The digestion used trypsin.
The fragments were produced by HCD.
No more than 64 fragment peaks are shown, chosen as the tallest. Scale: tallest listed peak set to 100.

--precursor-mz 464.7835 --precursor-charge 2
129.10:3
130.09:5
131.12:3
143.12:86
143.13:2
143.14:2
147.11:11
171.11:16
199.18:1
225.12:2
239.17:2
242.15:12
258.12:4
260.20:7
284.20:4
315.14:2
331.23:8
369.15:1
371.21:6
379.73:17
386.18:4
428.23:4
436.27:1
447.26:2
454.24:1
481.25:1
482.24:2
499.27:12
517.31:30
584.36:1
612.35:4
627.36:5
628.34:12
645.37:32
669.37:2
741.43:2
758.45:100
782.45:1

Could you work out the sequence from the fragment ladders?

The precursor is at m/z 464.7835, its charge is 2+, and its neutral mass is 927.552 Da.

Stepping through the y ions from the C-terminus, beginning from water plus a proton (19.018):
y1 147.11: +128.09 = K
y2 260.20: +113.09 = L/I
y3 331.23: +71.03 = A
y4 517.31: +186.08 = W
y5 645.37: +128.06 = Q
y6 758.45: +113.08 = L/I
Taking the last y ion from MH+ leaves 170.11 = possibly A + V, or G + L/I

From the N-terminus, the b series, with one proton (1.007) as its origin:
b2 171.11: +170.10 = possibly A + V, or G + L/I
b3 284.20: +113.09 = L/I
b? 669.37: +385.17 = an unassigned stretch
b? 782.45: +113.08 = L/I
Final b -> MH+ less water: 128.10 = K

The steps fix <gap 170.10>LQWALK, where a mass stands for residues that they leave open. I and L are not distinguished.

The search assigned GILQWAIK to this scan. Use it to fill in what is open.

- GI: calculated 170.106, observed 170.10
Its calculated mass is 927.554 Da, and the precursor gives 927.552.

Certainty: 0.99
Fragment matches: 758.45: y6; 143.12: a2; 645.37: y5; 517.31: y4; 379.73: y6^2; 171.11: b2; 242.15: LQ internal; 499.27: LQWA internal; 628.34: y5-17; 147.11: y1; 331.23: y3; 260.20: y2; 371.21: y6-17^2; 130.09: y1-17; 428.23: LQW internal; 284.20: b3; 386.18: QWA internal; 258.12: WA internal; 129.10: y1-18; 741.43: y6-17; 669.37: b6; 315.14: QW internal; 782.45: b7; 436.27: y7^2